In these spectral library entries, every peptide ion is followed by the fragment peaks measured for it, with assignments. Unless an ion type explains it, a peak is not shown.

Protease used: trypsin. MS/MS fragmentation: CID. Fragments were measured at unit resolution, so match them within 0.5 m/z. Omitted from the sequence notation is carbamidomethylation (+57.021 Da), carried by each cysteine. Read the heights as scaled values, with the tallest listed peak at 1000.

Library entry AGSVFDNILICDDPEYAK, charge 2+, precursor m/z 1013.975
607.27 202 y5; 804.27 120 b8; 837.29 152 y7; 979.39 115 y8-H2O; 980.29 124 y8-NH3;
997.25 1000 y8; 998.40 342 y8 isotope; 1110.49 271 y9; 1111.45 140 y9 isotope; 1223.48 752 y10;
1224.51 303 y10 isotope; 1305.51 153 b12; 1420.67 220 b13; 1421.78 119 b13 isotope; 1450.54 128 y12;
1565.76 109 y13; 1712.63 151 y14
Chance of being right: 0.99